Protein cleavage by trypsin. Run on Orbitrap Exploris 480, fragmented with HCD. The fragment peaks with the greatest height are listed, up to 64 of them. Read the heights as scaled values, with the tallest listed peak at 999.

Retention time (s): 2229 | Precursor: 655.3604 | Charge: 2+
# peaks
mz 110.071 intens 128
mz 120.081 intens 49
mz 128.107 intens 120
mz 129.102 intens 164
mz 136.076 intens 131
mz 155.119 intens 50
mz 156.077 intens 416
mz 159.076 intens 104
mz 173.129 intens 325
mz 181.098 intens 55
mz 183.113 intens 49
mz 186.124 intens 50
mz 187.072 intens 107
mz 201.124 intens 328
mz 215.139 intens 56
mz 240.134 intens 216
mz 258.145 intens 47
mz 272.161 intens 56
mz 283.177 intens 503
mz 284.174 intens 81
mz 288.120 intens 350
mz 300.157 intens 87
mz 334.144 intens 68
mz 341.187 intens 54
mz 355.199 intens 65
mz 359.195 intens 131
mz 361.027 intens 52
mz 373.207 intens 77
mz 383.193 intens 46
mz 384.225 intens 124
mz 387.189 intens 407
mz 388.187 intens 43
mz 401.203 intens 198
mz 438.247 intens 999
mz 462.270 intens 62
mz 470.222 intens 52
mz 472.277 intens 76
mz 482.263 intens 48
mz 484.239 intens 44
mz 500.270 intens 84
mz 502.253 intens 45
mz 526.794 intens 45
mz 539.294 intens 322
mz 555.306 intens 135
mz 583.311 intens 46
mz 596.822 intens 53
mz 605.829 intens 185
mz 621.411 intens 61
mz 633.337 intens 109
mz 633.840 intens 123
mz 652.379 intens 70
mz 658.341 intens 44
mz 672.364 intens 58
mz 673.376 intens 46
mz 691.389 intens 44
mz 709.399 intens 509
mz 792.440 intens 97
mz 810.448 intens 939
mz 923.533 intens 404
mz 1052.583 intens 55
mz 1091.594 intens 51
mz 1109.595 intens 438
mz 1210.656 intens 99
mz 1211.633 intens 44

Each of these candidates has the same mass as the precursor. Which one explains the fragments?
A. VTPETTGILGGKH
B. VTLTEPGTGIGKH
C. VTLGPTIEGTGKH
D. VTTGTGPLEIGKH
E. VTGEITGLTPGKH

E fits best. Matched b and y ions: 8 for A, 8 for B, 8 for C, 10 for D and 21 for E.

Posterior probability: 0.99
Identified fragments: 110.071 is imm H, 156.077 is y1, 159.076 is int TG, 173.129 is a2, 183.113 is b2-H2O, 186.124 is int GK, 187.072 is int GE, 201.124 is b2, 215.139 is int IT, 240.134 is b3-H2O, 258.145 is b3, 272.161 is int ITG, 283.177 is int PGK, 284.174 is y2, 288.120 is int TGE, 300.157 is int GEI, 355.199 is y7(2+), 359.195 is a4, 373.207 is int TGLT, 384.225 is int TPGK, 387.189 is b4, 401.203 is int TGEI, 438.247 is y4, 462.270 is y9(2+), 472.277 is a5, 482.263 is b5-H2O, 500.270 is b5, 526.794 is y10(2+), 539.294 is y5, 555.306 is y11(2+), 583.311 is b6-H2O, 596.822 is y12-H2O(2+), 605.829 is y12(2+), 652.379 is y6, 658.341 is b7, 691.389 is y7-H2O, 709.399 is y7, 792.440 is y8-H2O, 810.448 is y8, 923.533 is y9, 1052.583 is y10, 1091.594 is y11-H2O, 1109.595 is y11, 1210.656 is y12